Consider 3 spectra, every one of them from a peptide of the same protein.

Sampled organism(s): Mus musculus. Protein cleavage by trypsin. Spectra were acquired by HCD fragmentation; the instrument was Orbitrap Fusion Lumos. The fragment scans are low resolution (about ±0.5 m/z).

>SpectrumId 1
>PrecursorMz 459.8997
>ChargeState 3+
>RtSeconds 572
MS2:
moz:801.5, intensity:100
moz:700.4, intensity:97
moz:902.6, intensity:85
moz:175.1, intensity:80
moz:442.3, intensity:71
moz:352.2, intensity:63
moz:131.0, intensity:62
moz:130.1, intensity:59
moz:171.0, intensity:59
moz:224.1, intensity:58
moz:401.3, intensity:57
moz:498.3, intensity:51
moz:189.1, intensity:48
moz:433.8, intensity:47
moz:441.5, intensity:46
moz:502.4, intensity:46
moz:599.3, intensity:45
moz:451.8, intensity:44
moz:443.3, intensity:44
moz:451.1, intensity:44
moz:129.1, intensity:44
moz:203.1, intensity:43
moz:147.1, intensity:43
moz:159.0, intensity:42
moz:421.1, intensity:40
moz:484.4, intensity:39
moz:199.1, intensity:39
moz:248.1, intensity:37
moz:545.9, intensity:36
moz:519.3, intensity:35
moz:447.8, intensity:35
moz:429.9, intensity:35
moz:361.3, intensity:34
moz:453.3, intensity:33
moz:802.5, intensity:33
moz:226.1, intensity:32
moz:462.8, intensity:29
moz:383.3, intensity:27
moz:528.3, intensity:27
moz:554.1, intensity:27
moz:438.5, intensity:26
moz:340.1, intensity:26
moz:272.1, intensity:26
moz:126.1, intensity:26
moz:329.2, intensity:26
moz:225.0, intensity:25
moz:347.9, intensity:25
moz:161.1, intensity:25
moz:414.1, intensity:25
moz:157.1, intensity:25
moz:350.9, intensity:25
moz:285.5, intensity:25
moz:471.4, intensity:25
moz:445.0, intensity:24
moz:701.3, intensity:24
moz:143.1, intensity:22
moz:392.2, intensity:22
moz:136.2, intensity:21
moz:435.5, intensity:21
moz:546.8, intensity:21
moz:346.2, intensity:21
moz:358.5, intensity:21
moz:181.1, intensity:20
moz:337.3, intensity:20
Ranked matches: {"ESASTTTTTHITK": "almost certain"}
Peak labels: 801.5: y7, 700.4: y6, 902.6: y8, 401.3: y7^2, 498.3: y4, 189.1: a2, 502.4: y9^2, 599.3: y5, 451.8: y8^2, 147.1: y1, 199.1: b2-18, 248.1: y2, 545.9: y10^2, 361.3: y3, 802.5: y7 13C, 350.9: y6^2, 701.3: y6 13C, 392.2: y7-18^2, 181.1: y3^2

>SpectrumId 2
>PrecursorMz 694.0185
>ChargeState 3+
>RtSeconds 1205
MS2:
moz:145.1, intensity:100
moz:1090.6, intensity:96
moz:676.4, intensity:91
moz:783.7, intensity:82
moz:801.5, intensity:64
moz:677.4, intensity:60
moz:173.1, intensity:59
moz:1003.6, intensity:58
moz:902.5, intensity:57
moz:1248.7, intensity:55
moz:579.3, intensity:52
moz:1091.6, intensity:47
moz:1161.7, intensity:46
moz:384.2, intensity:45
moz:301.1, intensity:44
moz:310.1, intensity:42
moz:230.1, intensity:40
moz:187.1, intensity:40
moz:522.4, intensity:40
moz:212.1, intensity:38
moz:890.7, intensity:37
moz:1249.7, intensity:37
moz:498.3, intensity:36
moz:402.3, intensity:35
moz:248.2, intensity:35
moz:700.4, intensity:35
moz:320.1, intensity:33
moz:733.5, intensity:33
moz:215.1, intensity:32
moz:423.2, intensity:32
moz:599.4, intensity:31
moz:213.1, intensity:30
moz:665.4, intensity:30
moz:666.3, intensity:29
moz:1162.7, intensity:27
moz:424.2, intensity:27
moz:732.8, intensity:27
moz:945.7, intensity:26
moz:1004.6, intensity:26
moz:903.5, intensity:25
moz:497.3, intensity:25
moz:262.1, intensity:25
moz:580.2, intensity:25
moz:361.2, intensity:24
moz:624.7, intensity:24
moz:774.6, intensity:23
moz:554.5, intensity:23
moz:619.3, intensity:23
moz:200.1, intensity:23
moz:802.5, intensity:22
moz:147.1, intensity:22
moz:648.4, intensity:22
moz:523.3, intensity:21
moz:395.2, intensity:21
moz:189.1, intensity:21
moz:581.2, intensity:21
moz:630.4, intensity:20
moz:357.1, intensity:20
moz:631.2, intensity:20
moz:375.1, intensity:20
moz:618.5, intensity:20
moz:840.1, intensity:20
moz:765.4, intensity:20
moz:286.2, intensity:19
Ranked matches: {"TAQTITSESASTTTTTHITK": "almost certain"}
Peak labels: 145.1: a2, 1090.6: y10, 783.7: y15^2, 801.5: y7, 173.1: b2, 1003.6: y9, 902.5: y8, 1248.7: y12, 1091.6: y10 13C, 1161.7: y11, 384.2: b4-18, 301.1: b3, 890.7: y17^2, 1249.7: y12 13C, 498.3: y4, 402.3: b4, 248.2: y2, 700.4: y6, 599.4: y5, 1162.7: y11 13C, 945.7: y18-18^2, 1004.6: y9 13C, 903.5: y8 13C, 497.3: b5-18, 361.2: y3, 624.7: y12^2, 774.6: y15-18^2, 802.5: y7 13C, 147.1: y1, 840.1: y16^2

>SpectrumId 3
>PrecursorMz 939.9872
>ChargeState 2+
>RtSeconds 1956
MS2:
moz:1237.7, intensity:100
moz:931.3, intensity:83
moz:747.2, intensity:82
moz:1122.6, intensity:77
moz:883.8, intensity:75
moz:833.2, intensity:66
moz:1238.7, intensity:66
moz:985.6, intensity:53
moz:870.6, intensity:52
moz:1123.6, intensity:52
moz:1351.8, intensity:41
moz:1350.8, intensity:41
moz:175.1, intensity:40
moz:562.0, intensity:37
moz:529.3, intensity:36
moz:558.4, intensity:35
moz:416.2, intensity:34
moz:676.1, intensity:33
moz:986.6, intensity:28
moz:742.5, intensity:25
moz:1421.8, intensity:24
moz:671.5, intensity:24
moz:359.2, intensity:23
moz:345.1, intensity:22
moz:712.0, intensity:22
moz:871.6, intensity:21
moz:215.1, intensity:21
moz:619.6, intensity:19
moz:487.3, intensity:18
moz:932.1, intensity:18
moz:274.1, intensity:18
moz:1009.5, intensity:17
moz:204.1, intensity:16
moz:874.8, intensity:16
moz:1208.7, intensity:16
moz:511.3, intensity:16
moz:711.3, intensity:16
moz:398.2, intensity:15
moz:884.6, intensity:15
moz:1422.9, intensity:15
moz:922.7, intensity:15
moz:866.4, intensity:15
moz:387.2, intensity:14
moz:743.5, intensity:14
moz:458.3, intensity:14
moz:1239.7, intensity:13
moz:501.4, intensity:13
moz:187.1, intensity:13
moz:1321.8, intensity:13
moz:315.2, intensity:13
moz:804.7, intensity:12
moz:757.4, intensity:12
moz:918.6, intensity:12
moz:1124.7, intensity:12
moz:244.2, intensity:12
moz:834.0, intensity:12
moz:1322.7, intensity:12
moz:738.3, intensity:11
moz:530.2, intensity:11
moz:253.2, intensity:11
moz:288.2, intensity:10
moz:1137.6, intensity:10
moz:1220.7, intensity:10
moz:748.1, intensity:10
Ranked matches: {"ITGDAALDHDQALAQAIR": "almost certain"}
Peak labels: 1237.7: y11, 931.3: parent-18^2, 747.2: y14^2, 1122.6: y10, 883.8: y17^2, 833.2: y16^2, 1238.7: y11 13C, 985.6: y9, 870.6: y8, 1123.6: y10 13C, 1351.8: y12 13C, 1350.8: y12, 175.1: y1, 562.0: y10^2, 529.3: b6, 558.4: y5, 676.1: y12^2, 986.6: y9 13C, 742.5: y7, 1421.8: y13, 671.5: y6, 359.2: y3 or a4, 871.6: y8 13C, 215.1: b2, 619.6: y11^2, 487.3: y4, 1009.5: b10, 1208.7: b12, 511.3: b6-18, 1422.9: y13 13C, 387.2: b4, 743.5: y7 13C, 458.3: b5, 501.4: a6, 187.1: a2, 1321.8: b13, 804.7: y15^2, 757.4: b8, 244.2: a3, 1322.7: b13 13C, 530.2: b6 13C, 288.2: y2, 1137.6: b11

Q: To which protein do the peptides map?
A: Band 4.1-like protein 2 (Epb41l2, O70318).

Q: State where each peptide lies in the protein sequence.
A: TAQTITSESASTTTTTHITK (907-926), ESASTTTTTHITK (914-926), ITGDAALDHDQALAQAIR (943-960).

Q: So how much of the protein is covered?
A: 38 of its 988 residues (4%).